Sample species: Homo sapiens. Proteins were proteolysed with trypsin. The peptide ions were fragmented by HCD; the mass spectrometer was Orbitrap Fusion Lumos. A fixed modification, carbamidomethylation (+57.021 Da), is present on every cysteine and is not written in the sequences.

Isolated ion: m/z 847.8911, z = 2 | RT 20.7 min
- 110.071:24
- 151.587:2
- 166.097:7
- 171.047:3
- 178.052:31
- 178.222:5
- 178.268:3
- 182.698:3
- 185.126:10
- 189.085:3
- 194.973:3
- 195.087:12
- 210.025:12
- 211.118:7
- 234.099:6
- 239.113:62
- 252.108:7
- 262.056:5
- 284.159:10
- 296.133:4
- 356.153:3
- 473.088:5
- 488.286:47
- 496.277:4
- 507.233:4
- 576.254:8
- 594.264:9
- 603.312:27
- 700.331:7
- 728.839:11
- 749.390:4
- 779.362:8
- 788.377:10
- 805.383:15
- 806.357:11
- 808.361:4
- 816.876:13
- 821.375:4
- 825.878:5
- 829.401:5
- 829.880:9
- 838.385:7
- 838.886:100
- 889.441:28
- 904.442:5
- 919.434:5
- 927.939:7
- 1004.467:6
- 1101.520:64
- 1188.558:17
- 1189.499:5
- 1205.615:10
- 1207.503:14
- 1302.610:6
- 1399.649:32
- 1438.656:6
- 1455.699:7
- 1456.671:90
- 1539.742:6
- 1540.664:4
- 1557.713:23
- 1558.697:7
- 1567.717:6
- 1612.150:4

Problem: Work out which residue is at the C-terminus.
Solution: Arginine, i.e. R.

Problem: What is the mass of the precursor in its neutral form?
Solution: Taking the proton mass 1.00728 off the m/z and then multiplying by 2 gives 1693.768 Da.

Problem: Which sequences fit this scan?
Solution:
  HTGPNSPDTANDGFVR(+10.01) - 99%

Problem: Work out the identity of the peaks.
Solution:
185.126  y(1)
488.286  y(4)
603.312  y(5)
889.441  y(8)
1004.467  y(9)
1101.520  y(10)
1188.558  y(11)
1302.610  y(12)
1399.649  y(13)
700.331  y(13)^2+
1456.671  y(14)
728.839  y(14)^2+
1557.713  y(15)
779.362  y(15)^2+
239.113  b(2)
296.133  b(3)
507.233  b(5)
594.264  b(6)
1207.503  b(12)
1438.656  y(14)-H2O
576.254  b(6)-H2O
1189.499  b(12)-H2O
211.118  a(2)
838.886  precursor-H2O^2+
110.071  Imm-H

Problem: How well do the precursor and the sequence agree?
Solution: The m/z calculates to 847.8915, so the error is -0.4 ppm.

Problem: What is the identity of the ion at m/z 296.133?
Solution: The peak at m/z 296.133 is the ion b(3), which here means the first 3 residues (HTG), charge 1+.

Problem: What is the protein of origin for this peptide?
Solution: Heterogeneous nuclear ribonucleoprotein H (HNRNPH1, P31943), residues 99 to 114; the same sequence is also encoded elsewhere (other genes: 1).